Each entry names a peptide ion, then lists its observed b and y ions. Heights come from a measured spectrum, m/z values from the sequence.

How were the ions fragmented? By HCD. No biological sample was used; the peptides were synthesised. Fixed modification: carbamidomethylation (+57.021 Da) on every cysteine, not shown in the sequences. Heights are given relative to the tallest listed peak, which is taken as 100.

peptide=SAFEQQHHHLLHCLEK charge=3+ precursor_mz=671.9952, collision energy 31
(147.113; 12) y(1)
(159.076; 23) b(2)
(276.155; 6) y(2)
(306.145; 8) b(3)
(343.668; 2) y(5) 2+
(389.239; 5) y(3)
(435.187; 3) b(4)
(456.752; 2) y(7) 2+
(525.282; 14) y(8) 2+
(549.270; 13) y(4)
(551.744; 10) b(9) 2+
(563.246; 2) b(5)
(593.811; 13) y(9) 2+
(608.286; 6) b(10) 2+
(662.341; 20) y(10) 2+
(664.828; 2) b(11) 2+
(686.329; 18) y(5)
(726.370; 10) y(11) 2+
(733.358; 6) b(12) 2+
(790.399; 21) y(12) 2+
(799.413; 22) y(6)
(813.373; 5) b(13) 2+
(828.363; 2) b(7)
(854.920; 61) y(13) 2+
(869.915; 3) b(14) 2+
(912.497; 17) y(7)
(928.455; 100) y(14) 2+
(934.436; 17) b(15) 2+
(963.973; 5) y(15) 2+
(965.422; 5) b(8)
(1049.556; 13) y(8)
(1186.615; 7) y(9)
(1215.565; 2) b(10)
(1328.649; 2) b(11)

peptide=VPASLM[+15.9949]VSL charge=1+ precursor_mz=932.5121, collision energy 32
(197.128; 13) b(2)
(268.166; 9) b(3)
(355.198; 22) b(4)
(465.238; 11) y(4)
(468.282; 26) b(5)
(578.322; 2) y(5)
(615.317; 100) b(6)
(665.354; 2) y(6)
(714.385; 38) b(7)
(801.417; 9) b(8)
(833.444; 20) y(8)

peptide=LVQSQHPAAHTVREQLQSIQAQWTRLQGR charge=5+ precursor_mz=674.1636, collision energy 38
(175.119; 11) y(1)
(213.160; 14) b(2)
(232.140; 3) y(2)
(341.218; 3) b(3)
(360.199; 2) y(3)
(458.759; 1) y(7) 2+
(473.283; 5) y(4)
(522.789; 1) y(8) 2+
(556.309; 1) b(5)
(558.307; 6) y(9) 2+
(622.336; 10) y(10) 2+
(678.878; 3) y(11) 2+
(693.368; 3) b(6)
(722.394; 10) y(12) 2+
(733.070; 2) y(18) 3+
(766.752; 10) y(19) 3+
(777.910; 3) b(14) 2+
(786.424; 6) y(13) 2+
(812.439; 11) y(20) 3+
(836.118; 10) y(21) 3+
(842.966; 4) y(14) 2+
(859.797; 12) y(22) 3+
(892.148; 100) y(23) 3+
(906.995; 3) y(15) 2+
(932.495; 4) b(9)
(937.834; 10) y(24) 3+
(962.511; 2) b(17) 2+
(971.516; 2) y(16) 2+
(1009.531; 2) y(26) 3+

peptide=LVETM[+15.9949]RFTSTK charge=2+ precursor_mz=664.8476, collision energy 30
(147.113; 64) y(1)
(213.160; 96) b(2)
(248.160; 44) y(2)
(335.193; 42) y(3)
(342.202; 19) b(3)
(436.240; 17) y(4)
(443.250; 4) b(4)
(494.250; 32) y(8) 2+
(541.271; 3) b(9) 2+
(558.771; 88) y(9) 2+
(583.309; 15) y(5)
(608.306; 69) y(10) 2+
(739.410; 11) y(6)
(746.387; 5) b(6)
(886.445; 13) y(7)
(893.455; 11) b(7)
(987.493; 44) y(8)
(994.503; 26) b(8)
(1081.535; 32) b(9)
(1116.535; 100) y(9)
(1182.582; 31) b(10)
(1215.604; 5) y(10)

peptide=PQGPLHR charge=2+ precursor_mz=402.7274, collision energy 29
(175.119; 22) y(1)
(226.119; 27) b(2)
(261.661; 2) y(4) 2+
(283.140; 6) b(3)
(290.172; 3) y(5) 2+
(312.178; 7) y(2)
(425.262; 2) y(3)
(493.277; 1) b(5)
(522.315; 16) y(4)
(579.336; 100) y(5)
(630.336; 2) b(6)
(707.395; 44) y(6)

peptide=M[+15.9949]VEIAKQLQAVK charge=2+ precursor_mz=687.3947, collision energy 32
(147.113; 41) y(1)
(246.181; 26) y(2)
(247.111; 67) b(2)
(317.218; 30) y(3)
(376.154; 100) b(3)
(407.761; 3) y(7) 2+
(443.279; 5) y(8) 2+
(445.277; 18) y(4)
(465.260; 5) b(8) 2+
(489.238; 25) b(4)
(499.821; 9) y(9) 2+
(529.289; 14) b(9) 2+
(558.361; 23) y(5)
(560.275; 16) b(5)
(564.343; 38) y(10) 2+
(564.808; 22) b(10) 2+
(613.877; 9) y(11) 2+
(686.420; 38) y(6)
(688.370; 3) b(6)
(814.515; 50) y(7)
(816.428; 8) b(7)
(885.552; 96) y(8)
(929.512; 13) b(8)
(998.636; 60) y(9)
(1057.571; 6) b(9)
(1127.678; 74) y(10)
(1226.747; 7) y(11)

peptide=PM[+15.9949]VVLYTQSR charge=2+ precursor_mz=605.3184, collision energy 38
(175.119; 66) y(1)
(245.095; 100) b(2)
(344.164; 33) b(3)
(443.232; 14) b(4)
(491.257; 14) y(4)
(654.321; 49) y(5)
(767.405; 59) y(6)
(866.473; 57) y(7)
(965.541; 51) y(8)

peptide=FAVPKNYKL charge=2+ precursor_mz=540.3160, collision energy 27
(132.102; 12) y(1)
(219.113; 83) b(2)
(318.181; 16) b(3)
(381.729; 11) y(6) 2+
(431.263; 18) y(7) 2+
(762.451; 100) y(6)
(861.519; 18) y(7)

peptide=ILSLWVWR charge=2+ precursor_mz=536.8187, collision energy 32
(175.119; 8) y(1)
(227.175; 24) b(2)
(314.207; 14) b(3)
(323.677; 1) y(4) 2+
(361.198; 7) y(2)
(427.292; 1) b(4)
(460.267; 14) y(3)
(613.371; 1) b(5)
(646.346; 68) y(4)
(759.430; 15) y(5)
(846.462; 100) y(6)
(959.546; 21) y(7)

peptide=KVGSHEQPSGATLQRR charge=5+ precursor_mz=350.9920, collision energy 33
(175.119; 56) y(1)
(228.171; 3) b(2)
(230.143; 3) y(3) 2+
(255.145; 6) b(5) 2+
(286.685; 16) y(4) 2+
(319.666; 17) b(6) 2+
(329.189; 6) y(9) 3+
(331.220; 4) y(2)
(337.209; 42) y(5) 2+
(372.727; 23) y(6) 2+
(383.696; 30) b(7) 2+
(401.238; 100) y(7) 2+
(444.754; 28) y(8) 2+
(459.279; 4) y(3)
(493.281; 3) y(9) 2+
(509.283; 8) b(5)
(766.384; 3) b(7)

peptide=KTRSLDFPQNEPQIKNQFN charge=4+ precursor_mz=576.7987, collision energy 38
(133.061; 100) y(1)
(280.129; 12) y(2)
(293.687; 3) b(5) 2+
(351.201; 19) b(6) 2+
(386.251; 4) b(3)
(424.735; 68) b(7) 2+
(446.238; 4) y(7) 2+
(473.261; 46) b(8) 2+
(494.764; 8) y(8) 2+
(537.291; 39) b(9) 2+
(594.312; 30) b(10) 2+
(650.326; 28) y(5)
(658.833; 31) b(11) 2+
(701.394; 84) b(6)
(707.360; 4) b(12) 2+
(763.410; 16) y(6)
(771.389; 9) b(13) 2+
(827.931; 4) b(14) 2+
(848.462; 77) b(7)
(988.521; 11) y(8)
(1073.574; 15) b(9)
(1187.617; 4) b(10)
(1316.659; 8) b(11)

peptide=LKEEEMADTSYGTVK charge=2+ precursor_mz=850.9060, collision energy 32
(147.113; 23) y(1)
(242.186; 59) b(2)
(246.181; 14) y(2)
(347.229; 10) y(3)
(371.229; 46) b(3)
(404.250; 32) y(4)
(500.271; 12) b(4)
(567.314; 24) y(5)
(629.314; 12) b(5)
(654.346; 22) y(6)
(755.393; 41) y(7)
(760.355; 11) b(6)
(794.364; 70) y(14) 2+
(831.392; 11) b(7)
(870.420; 39) y(8)
(941.457; 71) y(9)
(946.419; 9) b(8)
(1047.466; 4) b(9)
(1072.498; 66) y(10)
(1134.498; 6) b(10)
(1201.541; 42) y(11)
(1297.562; 3) b(11)
(1330.583; 50) y(12)
(1354.583; 3) b(12)
(1455.631; 5) b(13)
(1459.626; 100) y(13)
(1554.699; 3) b(14)